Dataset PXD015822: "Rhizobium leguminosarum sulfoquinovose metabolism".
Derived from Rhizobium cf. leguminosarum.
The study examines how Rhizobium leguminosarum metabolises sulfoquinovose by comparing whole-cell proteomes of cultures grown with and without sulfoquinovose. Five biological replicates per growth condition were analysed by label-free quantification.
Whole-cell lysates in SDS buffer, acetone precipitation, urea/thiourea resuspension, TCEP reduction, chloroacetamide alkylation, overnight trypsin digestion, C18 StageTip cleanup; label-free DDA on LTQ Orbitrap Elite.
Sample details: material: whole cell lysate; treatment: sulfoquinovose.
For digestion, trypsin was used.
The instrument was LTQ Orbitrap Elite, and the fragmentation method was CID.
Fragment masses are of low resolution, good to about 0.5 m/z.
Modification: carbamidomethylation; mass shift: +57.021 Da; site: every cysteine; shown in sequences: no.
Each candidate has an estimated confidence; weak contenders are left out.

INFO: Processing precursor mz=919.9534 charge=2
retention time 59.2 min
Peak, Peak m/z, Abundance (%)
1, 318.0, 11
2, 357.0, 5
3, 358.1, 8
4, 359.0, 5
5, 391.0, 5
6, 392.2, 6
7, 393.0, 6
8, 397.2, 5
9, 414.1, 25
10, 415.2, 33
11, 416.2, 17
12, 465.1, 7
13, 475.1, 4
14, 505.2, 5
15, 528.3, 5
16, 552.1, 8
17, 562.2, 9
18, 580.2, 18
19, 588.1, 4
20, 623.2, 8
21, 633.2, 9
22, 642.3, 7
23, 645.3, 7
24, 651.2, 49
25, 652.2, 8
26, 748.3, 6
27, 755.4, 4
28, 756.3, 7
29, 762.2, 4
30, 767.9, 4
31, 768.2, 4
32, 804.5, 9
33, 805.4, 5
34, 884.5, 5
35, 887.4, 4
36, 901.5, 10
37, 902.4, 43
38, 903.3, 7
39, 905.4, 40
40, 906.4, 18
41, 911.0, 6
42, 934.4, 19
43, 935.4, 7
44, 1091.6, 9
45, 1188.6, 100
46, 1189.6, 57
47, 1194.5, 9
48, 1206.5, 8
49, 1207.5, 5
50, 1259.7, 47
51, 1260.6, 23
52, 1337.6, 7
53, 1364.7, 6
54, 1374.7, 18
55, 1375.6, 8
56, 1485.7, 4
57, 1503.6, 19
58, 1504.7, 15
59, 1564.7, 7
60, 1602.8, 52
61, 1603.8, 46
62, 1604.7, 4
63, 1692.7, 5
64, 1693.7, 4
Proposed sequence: HVVEDAPWPYGLEAGAK
Assignment confidence: firm
Next best: none found
Molecular formula: C85H123N21O25 | Calculated mass: 1837.8999 Da | Mass error: -4.2 ppm | Intensity explained: 72% | Bonds covered: 11 of 16 | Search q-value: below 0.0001
Ion assignments: 318.0 b3-H2O, 465.1 b4, 475.1 y5, 552.1 a5, 562.2 b5-H2O, 580.2 b5, 623.2 a6, 633.2 b6-H2O, 645.3 y7, 651.2 b6, 652.2 b6 isotope, 748.3 b7, 887.4 y9-H2O, 905.4 y9, 906.4 y9 isotope, 911.0 precursor-H2O++, 934.4 b8, 935.4 b8 isotope, 1091.6 y10, 1188.6 y11, 1189.6 y11 isotope, 1194.5 b10, 1259.7 y12, 1260.6 y12 isotope, 1364.7 b12, 1374.7 y13, 1375.6 y13 isotope, 1485.7 y14-H2O, 1503.6 y14, 1504.7 y14 isotope, 1564.7 b14, 1602.8 y15, 1603.8 y15 isotope, 1692.7 b16, 1693.7 b16 isotope